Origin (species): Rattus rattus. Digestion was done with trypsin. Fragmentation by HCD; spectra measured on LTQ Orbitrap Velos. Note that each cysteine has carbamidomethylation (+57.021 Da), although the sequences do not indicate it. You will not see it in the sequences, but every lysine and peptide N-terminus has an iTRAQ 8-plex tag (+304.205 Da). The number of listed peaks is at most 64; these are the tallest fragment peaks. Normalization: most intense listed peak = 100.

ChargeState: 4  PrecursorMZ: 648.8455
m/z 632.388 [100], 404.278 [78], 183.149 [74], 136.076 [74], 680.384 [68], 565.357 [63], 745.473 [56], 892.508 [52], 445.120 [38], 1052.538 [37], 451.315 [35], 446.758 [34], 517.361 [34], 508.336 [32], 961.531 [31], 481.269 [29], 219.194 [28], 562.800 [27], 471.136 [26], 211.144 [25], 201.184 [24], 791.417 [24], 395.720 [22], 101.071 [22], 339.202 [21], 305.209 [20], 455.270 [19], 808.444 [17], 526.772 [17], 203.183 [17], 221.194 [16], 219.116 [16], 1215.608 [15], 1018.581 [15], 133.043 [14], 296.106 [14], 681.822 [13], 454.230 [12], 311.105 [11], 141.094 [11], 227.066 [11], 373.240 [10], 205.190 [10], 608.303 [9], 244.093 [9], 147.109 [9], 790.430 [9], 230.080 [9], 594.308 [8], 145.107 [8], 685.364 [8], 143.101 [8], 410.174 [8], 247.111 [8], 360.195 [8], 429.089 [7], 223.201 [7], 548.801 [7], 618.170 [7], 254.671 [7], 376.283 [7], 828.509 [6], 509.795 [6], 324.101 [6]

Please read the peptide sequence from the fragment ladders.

Precursor neutral mass is 2591.353 Da (m/z 648.8455, charge state 4+).

Reading from the C-terminal end, the y series starts at water plus a proton (19.018):
y1 451.315: +432.297 = K(+304.21)
y2 508.336: +57.021 = G
y3 565.357: +57.021 = G
y4 680.384: +115.027 = D
y5 808.444: +128.060 = Q
y7 1018.581: +210.137 = possibly L/I + P (order not shown)
Between the last y ion and the whole peptide (MH+): 1573.78 = an unresolved gap

Take a proton (1.007) as the start and read the b series from the N-terminus:
b1 404.278: +403.271 = V with the terminal +304.21
b2 517.361: +113.083 = L/I
b3 632.388: +115.027 = D
b4 745.473: +113.085 = L/I
b5 892.508: +147.035 = M(+15.99)
b6 1052.538: +160.030 = C(+57.02)
b7 1215.608: +163.070 = Y

The complement of y 1018.581 lies 359.18 from b 1215.608: an unresolved gap

Partial sequence: VLDLM(ox)CY[359.18 Da][210.137 Da]QDGGK. L stands for leucine or isoleucine, which have the same mass.

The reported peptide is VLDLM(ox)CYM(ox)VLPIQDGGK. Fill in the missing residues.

359.18: M(ox)VL, 359.188 by calculation
210.137: PI, 210.137 by calculation
Whole peptide: calculated 2591.362 Da, measured 2591.353.

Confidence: 99%
Peak identities: immonium Q at 101.07, immonium C(cam) at 133.04, immonium Y at 136.08, int(LP-28) at 183.15, int(LP) at 211.14, int(M(ox)V-28) at 219.12, int(DGG) at 230.08, int(QD) at 244.09, int(M(ox)V) at 247.11, y2^2 at 254.67, int(CY-28) at 296.11, cleaved tag at 305.21, int(YM(ox)) at 311.11, int(CY) at 324.10, int(PIQ) at 339.20, int(M(ox)VL) at 360.20, a1 at 376.28, y5-18^2 at 395.72, b1 at 404.28, int(YM(ox)V) at 410.17, y1 at 451.32, int(PIQD) at 454.23, int(M(ox)CY) at 471.14, y2 at 508.34, y7^2 at 509.80, b2 at 517.36, y3 at 565.36, int(M(ox)CYM(ox)) at 618.17, b3 at 632.39, y4 at 680.38, b4 at 745.47, y5-18 at 790.43, y5-17 at 791.42, y5 at 808.44, b5-64 at 828.51, b5 at 892.51, y7 at 1018.58, b6 at 1052.54, b7 at 1215.61